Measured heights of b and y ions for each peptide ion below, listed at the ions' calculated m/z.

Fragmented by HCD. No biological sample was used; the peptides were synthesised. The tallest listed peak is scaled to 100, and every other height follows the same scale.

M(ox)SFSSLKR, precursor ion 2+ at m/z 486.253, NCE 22
Masse 175.119, Int. 40 = y1
Masse 235.075, Int. 78 = b2
Masse 303.214, Int. 10 = y2
Masse 369.219, Int. 21 = y6²⁺
Masse 382.143, Int. 40 = b3
Masse 412.735, Int. 8 = y7²⁺
Masse 416.298, Int. 6 = y3
Masse 469.175, Int. 7 = b4
Masse 503.330, Int. 28 = y4
Masse 590.362, Int. 100 = y5
Masse 669.291, Int. 4 = b6
Masse 737.430, Int. 86 = y6
Masse 824.462, Int. 28 = y7

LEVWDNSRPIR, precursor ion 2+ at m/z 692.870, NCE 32
Masse 175.119, Int. 59 = y1
Masse 243.134, Int. 79 = b2
Masse 288.203, Int. 2 = y2
Masse 314.698, Int. 2 = y5²⁺
Masse 342.202, Int. 15 = b3
Masse 371.720, Int. 100 = y6²⁺
Masse 385.256, Int. 35 = y3
Masse 429.233, Int. 7 = y7²⁺
Masse 522.273, Int. 12 = y8²⁺
Masse 528.282, Int. 2 = b4
Masse 541.357, Int. 1 = y4
Masse 571.807, Int. 61 = y9²⁺
Masse 628.389, Int. 3 = y5
Masse 636.328, Int. 10 = y10²⁺
Masse 643.309, Int. 4 = b5
Masse 742.432, Int. 8 = y6
Masse 844.384, Int. 1 = b7
Masse 857.459, Int. 4 = y7
Masse 1000.485, Int. 10 = b8
Masse 1043.538, Int. 5 = y8
Masse 1097.537, Int. 1 = b9
Masse 1142.607, Int. 2 = y9
Masse 1210.621, Int. 7 = b10

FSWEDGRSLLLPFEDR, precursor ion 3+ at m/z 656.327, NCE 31
Masse 175.119, Int. 11 = y1
Masse 235.108, Int. 12 = b2
Masse 290.146, Int. 8 = y2
Masse 332.158, Int. 39 = y5²⁺
Masse 388.701, Int. 5 = y6²⁺
Masse 419.188, Int. 6 = y3
Masse 421.187, Int. 1 = b3
Masse 439.693, Int. 1 = b7²⁺
Masse 483.209, Int. 2 = b8²⁺
Masse 539.751, Int. 4 = b9²⁺
Masse 550.230, Int. 1 = b4
Masse 566.257, Int. 12 = y4
Masse 596.293, Int. 1 = b10²⁺
Masse 651.862, Int. 20 = y11²⁺
Masse 663.310, Int. 100 = y5
Masse 709.375, Int. 19 = y12²⁺
Masse 773.897, Int. 31 = y13²⁺
Masse 774.896, Int. 11 = b13²⁺
Masse 776.394, Int. 13 = y6
Masse 866.936, Int. 62 = y14²⁺
Masse 878.379, Int. 1 = b7
Masse 889.478, Int. 7 = y7
Masse 910.452, Int. 40 = y15²⁺
Masse 965.411, Int. 3 = b8
Masse 1078.495, Int. 10 = b9
Masse 1089.594, Int. 1 = y9
Masse 1191.579, Int. 18 = b10
Masse 1304.663, Int. 7 = b11

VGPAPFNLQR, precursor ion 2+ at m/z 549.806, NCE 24
Masse 157.097, Int. 3 = b2
Masse 175.119, Int. 2 = y1
Masse 254.150, Int. 11 = b3
Masse 303.178, Int. 2 = y2
Masse 325.187, Int. 26 = b4
Masse 387.716, Int. 24 = y6²⁺
Masse 416.262, Int. 2 = y3
Masse 422.240, Int. 1 = b5
Masse 423.235, Int. 3 = y7²⁺
Masse 471.761, Int. 95 = y8²⁺
Masse 500.272, Int. 41 = y9²⁺
Masse 530.305, Int. 2 = y4
Masse 569.308, Int. 1 = b6
Masse 677.373, Int. 3 = y5
Masse 683.351, Int. 1 = b7
Masse 774.426, Int. 100 = y6
Masse 796.435, Int. 1 = b8
Masse 845.463, Int. 8 = y7
Masse 924.494, Int. 1 = b9
Masse 942.516, Int. 6 = y8
Masse 999.537, Int. 5 = y9

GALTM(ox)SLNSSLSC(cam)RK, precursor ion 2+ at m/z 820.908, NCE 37
Masse 129.066, Int. 13 = b2
Masse 147.113, Int. 68 = y1
Masse 242.150, Int. 24 = b3
Masse 343.198, Int. 21 = b4
Masse 550.277, Int. 17 = y4
Masse 663.361, Int. 15 = y5
Masse 750.393, Int. 18 = y6
Masse 837.425, Int. 58 = y7
Masse 951.468, Int. 87 = y8
Masse 1064.552, Int. 44 = y9
Masse 1151.584, Int. 100 = y10
Masse 1298.619, Int. 14 = y11

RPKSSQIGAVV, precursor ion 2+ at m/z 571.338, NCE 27
Masse 118.086, Int. 3 = y1
Masse 217.155, Int. 30 = y2
Masse 254.161, Int. 10 = b2
Masse 288.192, Int. 1 = y3
Masse 342.693, Int. 1 = b6²⁺
Masse 345.213, Int. 3 = y4
Masse 382.256, Int. 2 = b3
Masse 399.235, Int. 6 = b7²⁺
Masse 427.746, Int. 7 = b8²⁺
Masse 458.297, Int. 2 = y5
Masse 463.264, Int. 92 = b9²⁺
Masse 469.288, Int. 2 = b4
Masse 512.799, Int. 100 = b10²⁺
Masse 556.320, Int. 1 = b5
Masse 684.379, Int. 11 = b6
Masse 797.463, Int. 16 = b7
Masse 854.484, Int. 9 = b8
Masse 888.515, Int. 2 = y9
Masse 925.521, Int. 53 = b9
Masse 1024.590, Int. 8 = b10